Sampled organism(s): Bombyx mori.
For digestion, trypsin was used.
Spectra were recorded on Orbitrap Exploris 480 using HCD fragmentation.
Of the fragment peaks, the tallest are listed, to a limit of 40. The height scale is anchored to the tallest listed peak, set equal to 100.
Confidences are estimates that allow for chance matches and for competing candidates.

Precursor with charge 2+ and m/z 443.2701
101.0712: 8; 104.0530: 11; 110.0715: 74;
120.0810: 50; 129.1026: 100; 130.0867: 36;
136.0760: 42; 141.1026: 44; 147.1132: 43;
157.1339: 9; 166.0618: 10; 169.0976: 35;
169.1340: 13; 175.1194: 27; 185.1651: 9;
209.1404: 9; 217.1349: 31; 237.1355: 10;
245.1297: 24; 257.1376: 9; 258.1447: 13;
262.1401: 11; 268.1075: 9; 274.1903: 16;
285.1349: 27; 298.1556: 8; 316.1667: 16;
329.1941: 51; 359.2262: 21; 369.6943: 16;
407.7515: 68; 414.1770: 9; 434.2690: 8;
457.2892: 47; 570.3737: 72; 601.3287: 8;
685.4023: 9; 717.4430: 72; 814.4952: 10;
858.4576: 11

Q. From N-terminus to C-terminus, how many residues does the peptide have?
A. It contains 8 residues.

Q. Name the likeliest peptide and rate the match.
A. APFLKPGR (confidence 0.99)

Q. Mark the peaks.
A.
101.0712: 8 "?"; 104.0530: 11 "?"; 110.0715: 74 "?";
120.0810: 50 "immonium F"; 129.1026: 100 "?"; 130.0867: 36 "?";
136.0760: 42 "?"; 141.1026: 44 "a(2)"; 147.1132: 43 "?";
157.1339: 9 "?"; 166.0618: 10 "?"; 169.0976: 35 "b(2)";
169.1340: 13 "?"; 175.1194: 27 "y(1)"; 185.1651: 9 "?";
209.1404: 9 "?"; 217.1349: 31 "internal-PF-CO"; 237.1355: 10 "?";
245.1297: 24 "internal-PF"; 257.1376: 9 "?"; 258.1447: 13 "?";
262.1401: 11 "?"; 268.1075: 9 "?"; 274.1903: 16 "?";
285.1349: 27 "?"; 298.1556: 8 "b(3)-H2O"; 316.1667: 16 "b(3)";
329.1941: 51 "y(3)"; 359.2262: 21 "y(6)++"; 369.6943: 16 "?";
407.7515: 68 "y(7)++"; 414.1770: 9 "?"; 434.2690: 8 "p-H2O++";
457.2892: 47 "y(4)"; 570.3737: 72 "y(5)"; 601.3287: 8 "?";
685.4023: 9 "?"; 717.4430: 72 "y(6)"; 814.4952: 10 "y(7)";
858.4576: 11 "?"

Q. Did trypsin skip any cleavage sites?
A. None present.

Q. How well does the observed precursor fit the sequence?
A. m/z (calc) = 443.2689; error = +2.7 ppm.